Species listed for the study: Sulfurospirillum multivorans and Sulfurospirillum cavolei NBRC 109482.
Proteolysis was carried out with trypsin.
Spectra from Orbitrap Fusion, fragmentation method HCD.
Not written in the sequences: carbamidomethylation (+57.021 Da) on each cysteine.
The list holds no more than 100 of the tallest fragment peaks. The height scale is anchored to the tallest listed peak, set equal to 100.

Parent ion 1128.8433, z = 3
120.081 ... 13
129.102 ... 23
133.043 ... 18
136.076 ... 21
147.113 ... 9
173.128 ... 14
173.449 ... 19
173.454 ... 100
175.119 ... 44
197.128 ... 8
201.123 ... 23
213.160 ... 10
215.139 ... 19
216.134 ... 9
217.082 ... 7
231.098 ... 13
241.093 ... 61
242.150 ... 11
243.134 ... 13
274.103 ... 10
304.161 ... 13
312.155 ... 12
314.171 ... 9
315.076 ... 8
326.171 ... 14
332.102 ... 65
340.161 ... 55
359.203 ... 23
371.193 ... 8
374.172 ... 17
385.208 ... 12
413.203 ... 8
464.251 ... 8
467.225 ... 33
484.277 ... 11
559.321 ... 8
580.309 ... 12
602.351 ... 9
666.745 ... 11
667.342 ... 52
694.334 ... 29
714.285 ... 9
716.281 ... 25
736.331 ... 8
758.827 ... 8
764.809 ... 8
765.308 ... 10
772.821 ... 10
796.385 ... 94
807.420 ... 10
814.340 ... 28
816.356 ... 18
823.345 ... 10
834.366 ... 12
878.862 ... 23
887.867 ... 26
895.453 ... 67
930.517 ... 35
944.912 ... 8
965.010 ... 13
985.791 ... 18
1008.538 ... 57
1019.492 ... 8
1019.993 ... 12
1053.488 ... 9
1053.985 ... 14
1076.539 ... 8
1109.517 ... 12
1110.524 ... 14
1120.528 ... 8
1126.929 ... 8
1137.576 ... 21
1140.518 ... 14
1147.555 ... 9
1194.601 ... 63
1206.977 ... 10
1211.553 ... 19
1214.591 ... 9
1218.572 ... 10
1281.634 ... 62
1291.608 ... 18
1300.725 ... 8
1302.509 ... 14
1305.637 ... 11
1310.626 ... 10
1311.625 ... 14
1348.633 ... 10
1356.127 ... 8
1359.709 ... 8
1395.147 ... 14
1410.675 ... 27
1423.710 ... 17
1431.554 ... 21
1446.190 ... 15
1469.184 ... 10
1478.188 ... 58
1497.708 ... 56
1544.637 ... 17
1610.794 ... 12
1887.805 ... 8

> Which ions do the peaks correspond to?
796.385,y6
895.453,y7
1194.601,y10
1281.634,y11
1008.538,y8
1497.708,y13
667.342,y5
175.119,y1
467.225,y3
814.340,b15-18^2
1410.675,y12
887.867,b16^2
716.281,b13^2
878.862,b16-18^2
201.123,b2
1431.554,b13
136.076,Y immonium
1137.576,y9
215.139,int. IT
133.043,C(cam) immonium
1544.637,b14
173.128,a2
1302.509,b12
231.098,int. TE
243.134,int. EI
304.161,y2
1610.794,y14
580.309,y4
213.160,int. LV
823.345,b15^2
274.103,int. ESG
772.821,b14^2
197.128,int. IT-18
1887.805,b17
217.082,int. SE

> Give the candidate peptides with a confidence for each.
VTMDDCGTHEGVEITEISESGELVESLYER (99%)

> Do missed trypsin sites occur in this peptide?
No site was missed.

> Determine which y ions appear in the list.
y1, y2, y3, y4, y5, y6, y7, y8, y9, y10, y11, y12, y13 and y14.